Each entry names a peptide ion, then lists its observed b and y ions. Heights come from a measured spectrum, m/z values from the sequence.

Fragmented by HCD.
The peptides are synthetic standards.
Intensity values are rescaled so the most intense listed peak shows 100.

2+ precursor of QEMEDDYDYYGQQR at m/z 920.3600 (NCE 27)
175.119:17 (y1), 258.108:46 (b2), 303.178:22 (y2),
389.149:20 (b3), 431.236:12 (y3), 488.258:100 (y4),
518.192:6 (b4), 633.218:5 (b5), 651.321:75 (y5),
748.245:4 (b6), 791.809:5 (y12(2+)), 814.384:83 (y6),
929.411:86 (y7), 1092.474:60 (y8), 1207.501:51 (y9),
1322.528:72 (y10), 1451.571:45 (y11), 1582.611:52 (y12),
1711.654:5 (y13)

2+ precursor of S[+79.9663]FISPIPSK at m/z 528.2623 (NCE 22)
147.113:2 (y1), 234.145:2 (y2), 315.074:8 (b2),
331.198:44 (y3), 371.229:8 (y7(2+)), 428.158:24 (b3),
444.282:1 (y4), 515.190:8 (b4), 541.334:30 (y5),
628.366:100 (y6), 725.327:5 (b6), 741.451:29 (y7),
888.519:2 (y8)

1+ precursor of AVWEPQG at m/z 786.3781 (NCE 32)
171.113:4 (b2), 204.098:15 (y2), 301.151:100 (y3),
357.192:11 (b3), 430.193:2 (y4), 486.235:9 (b4)

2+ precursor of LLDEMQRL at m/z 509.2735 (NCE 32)
227.175:11 (b2), 288.203:3 (y2), 342.202:4 (b3),
416.262:5 (y3), 452.731:1 (y7(2+)), 547.302:11 (y4),
676.345:20 (y5), 791.372:100 (y6), 904.456:23 (y7)

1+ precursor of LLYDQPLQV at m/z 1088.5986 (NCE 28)
227.175:8 (b2), 246.145:22 (y2), 359.229:5 (y3),
390.239:4 (b3), 456.282:100 (y4), 505.266:11 (b4),
584.340:8 (y5), 633.324:24 (b5), 699.367:2 (y6),
730.377:9 (b6), 843.461:13 (b7), 862.430:2 (y7),
971.520:13 (b8)

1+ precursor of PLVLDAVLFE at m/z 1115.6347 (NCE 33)
211.144:100 (b2), 295.129:5 (y2), 310.213:92 (b3),
423.297:26 (b4), 538.324:46 (b5), 609.361:49 (b6),
708.429:15 (b7), 821.513:2 (b8)

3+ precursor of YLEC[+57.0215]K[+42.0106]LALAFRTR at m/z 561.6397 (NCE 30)
277.155:7 (b2), 382.232:1 (y6(2+)), 417.751:4 (y7(2+)),
474.293:6 (y8(2+)), 559.346:8 (y9(2+)), 639.361:27 (y10(2+)),
703.882:100 (y11(2+)), 704.376:29 (b11(2+)), 760.424:23 (y12(2+))

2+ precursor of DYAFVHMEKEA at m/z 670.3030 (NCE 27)
219.098:8 (y2), 279.098:81 (b2), 347.193:22 (y3),
350.135:100 (b3), 372.671:8 (y6(2+)), 422.205:6 (y7(2+)),
476.235:11 (y4), 495.739:14 (y8(2+)), 497.203:36 (b4),
531.258:39 (y9(2+)), 596.271:11 (b5), 607.276:31 (y5),
612.790:28 (y10(2+)), 625.779:58 (b10(2+)), 733.330:19 (b6),
744.334:75 (y6), 843.403:47 (y7), 990.471:42 (y8),
993.413:31 (b8), 1061.508:36 (y9), 1121.508:11 (b9)

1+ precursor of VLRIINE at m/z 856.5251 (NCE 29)
213.160:27 (b2), 369.261:85 (b3), 482.345:20 (b4),
595.429:24 (b5), 644.373:20 (y5), 709.472:100 (b6)

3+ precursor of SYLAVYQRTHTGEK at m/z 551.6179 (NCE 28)
147.113:2 (y1), 251.103:24 (b2), 333.177:1 (y3),
364.187:7 (b3), 434.225:2 (y4), 435.224:2 (b4),
478.749:1 (y8(2+)), 560.281:12 (y9(2+)), 609.815:20 (y10(2+)),
610.315:11 (b10(2+)), 645.333:65 (y11(2+)), 701.875:100 (y12(2+)),
783.407:4 (y13(2+))

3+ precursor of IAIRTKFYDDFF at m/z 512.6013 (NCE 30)
166.086:100 (y1), 185.128:17 (b2), 313.155:6 (y2),
415.766:4 (b7(2+)), 454.314:9 (b4), 497.298:6 (b8(2+)),
554.811:34 (b9(2+)), 612.325:58 (b10(2+)), 676.338:3 (y10(2+)),
683.456:7 (b6), 685.859:16 (b11(2+)), 711.856:7 (y11(2+)),
830.525:7 (b7), 993.588:4 (b8), 1108.615:10 (b9),
1223.642:3 (b10)

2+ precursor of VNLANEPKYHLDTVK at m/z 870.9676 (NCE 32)
147.113:25 (y1), 214.119:100 (b2), 246.181:11 (y2),
327.203:54 (b3), 347.229:20 (y3), 398.240:11 (b4),
462.256:16 (y4), 512.283:5 (b5), 550.809:12 (y9(2+)),
575.340:14 (y5), 640.343:4 (b11(2+)), 641.325:10 (b6),
672.351:11 (y11(2+)), 697.857:11 (b12(2+)), 707.870:17 (y12(2+)),
712.399:28 (y6), 748.381:9 (b13(2+)), 764.412:25 (y13(2+)),
797.915:5 (b14(2+)), 821.433:14 (y14(2+)), 875.462:19 (y7),
1003.557:7 (y8), 1029.536:7 (b9), 1100.610:88 (y9),
1166.595:7 (b10), 1229.652:14 (y10), 1343.695:35 (y11),
1394.706:7 (b12), 1414.733:28 (y12), 1527.817:6 (y13)

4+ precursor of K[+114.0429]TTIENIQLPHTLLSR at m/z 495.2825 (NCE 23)
262.151:1 (y2), 344.193:16 (b2), 355.545:3 (y9(3+)),
363.716:7 (y6(2+)), 375.235:3 (y3), 393.240:4 (y10(3+)),
401.209:14 (b6(2+)), 412.243:41 (y7(2+)), 431.254:7 (y11(3+)),
445.241:43 (b3), 457.751:10 (b7(2+)), 468.785:37 (y8(2+)),
474.268:5 (y12(3+)), 488.319:2 (y4), 511.963:3 (y13(3+)),
532.814:100 (y9(2+)), 558.325:44 (b4), 589.367:39 (y5),
626.848:5 (b10(2+)), 646.378:67 (y11(2+)), 687.367:25 (b5),
710.899:37 (y12(2+)), 801.410:59 (b6), 823.478:31 (y7),
914.494:3 (b7), 936.562:5 (y8), 1064.621:2 (y9)